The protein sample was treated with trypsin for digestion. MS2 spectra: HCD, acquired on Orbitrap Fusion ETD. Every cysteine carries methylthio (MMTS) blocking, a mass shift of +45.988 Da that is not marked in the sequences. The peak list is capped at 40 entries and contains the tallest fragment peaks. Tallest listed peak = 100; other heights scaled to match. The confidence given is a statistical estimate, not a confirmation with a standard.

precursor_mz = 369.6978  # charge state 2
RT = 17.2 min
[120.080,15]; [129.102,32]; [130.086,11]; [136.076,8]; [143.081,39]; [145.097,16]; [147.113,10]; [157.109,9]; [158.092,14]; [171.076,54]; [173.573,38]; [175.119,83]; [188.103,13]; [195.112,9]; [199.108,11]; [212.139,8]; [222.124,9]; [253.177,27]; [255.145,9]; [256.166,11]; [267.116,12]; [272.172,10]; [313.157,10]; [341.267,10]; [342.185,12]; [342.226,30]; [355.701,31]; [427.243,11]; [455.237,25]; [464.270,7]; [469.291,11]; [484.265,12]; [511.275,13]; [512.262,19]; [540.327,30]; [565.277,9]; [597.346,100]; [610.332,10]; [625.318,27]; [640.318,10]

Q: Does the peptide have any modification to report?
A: None to report.

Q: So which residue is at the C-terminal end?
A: Arginine, R.

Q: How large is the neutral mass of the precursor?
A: M = (m/z − 1.00728) × 2 = 737.381 Da.

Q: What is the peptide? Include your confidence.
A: QPPGSPR
Probability correct: 0.95

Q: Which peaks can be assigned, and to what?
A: 175.119 y(1); 272.172 y(2); 610.332 y(6); 157.109 y(1)-H2O; 158.092 y(1)-NH3; 255.145 y(2)-NH3

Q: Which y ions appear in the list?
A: y1, y2 and y6.

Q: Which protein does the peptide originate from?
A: Uncharacterized protein (Gm10602, Q3UUQ4), residues 51 to 57.

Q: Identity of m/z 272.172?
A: Assignment for m/z 272.172: y(2), i.e. the last 2 residues (PR), charge 1+.

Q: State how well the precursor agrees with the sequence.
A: The m/z calculates to 369.6983, so the error is -1.3 ppm.